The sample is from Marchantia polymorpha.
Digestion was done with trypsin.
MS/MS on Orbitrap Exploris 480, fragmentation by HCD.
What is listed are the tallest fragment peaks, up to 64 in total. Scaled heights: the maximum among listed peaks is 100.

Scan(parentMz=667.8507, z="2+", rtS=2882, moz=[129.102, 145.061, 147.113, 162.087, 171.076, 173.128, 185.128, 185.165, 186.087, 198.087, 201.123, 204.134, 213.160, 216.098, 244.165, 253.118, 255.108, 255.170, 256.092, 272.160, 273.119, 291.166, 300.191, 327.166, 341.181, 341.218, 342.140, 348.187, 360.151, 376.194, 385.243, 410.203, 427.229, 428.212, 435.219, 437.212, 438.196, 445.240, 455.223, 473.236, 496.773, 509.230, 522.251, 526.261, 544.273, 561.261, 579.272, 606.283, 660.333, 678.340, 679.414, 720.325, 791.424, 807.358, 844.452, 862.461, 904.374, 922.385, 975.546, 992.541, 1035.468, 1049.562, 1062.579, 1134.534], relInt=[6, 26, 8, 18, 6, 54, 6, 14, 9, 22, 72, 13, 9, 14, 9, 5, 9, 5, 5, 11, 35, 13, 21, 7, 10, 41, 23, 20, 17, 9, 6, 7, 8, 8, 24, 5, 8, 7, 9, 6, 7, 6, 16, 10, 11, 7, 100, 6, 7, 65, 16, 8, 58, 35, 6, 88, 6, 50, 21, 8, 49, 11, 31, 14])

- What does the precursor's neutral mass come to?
  The m/z less the proton mass (1.00728), all multiplied by 2, is 1333.687 Da.

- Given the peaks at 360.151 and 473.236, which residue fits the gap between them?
  The gap equals 113.085 and corresponds to leucine or isoleucine (L/I), which has a residue mass of 113.084.

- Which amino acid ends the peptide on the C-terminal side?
  Residue: lysine (K).

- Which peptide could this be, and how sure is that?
  SGQSLALVGSSGSGK
Est. probability: 0.99

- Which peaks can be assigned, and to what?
  147.113 y1; 204.134 y2; 291.166 y3; 348.187 y4; 435.219 y5; 522.251 y6; 579.272 y7; 678.340 y8; 791.424 y9; 862.461 y10; 975.546 y11; 1062.579 y12; 145.061 b2; 273.119 b3; 360.151 b4; 473.236 b5; 544.273 b6; 129.102 y1-H2O; 561.261 y7-H2O; 660.333 y8-H2O; 844.452 y10-H2O; 255.108 b3-H2O; 256.092 b3-NH3; 342.140 b4-H2O; 455.223 b5-H2O; 526.261 b6-H2O; 445.240 a5; 173.128 internal SL-CO; 185.128 internal LA; 185.165 internal LV-CO; 186.087 internal GQ; 198.087 internal QS-H2O; 201.123 internal SL; 213.160 internal LV; 216.098 internal QS; 272.160 internal SLA; 341.218 internal ALVG; 385.243 internal SLAL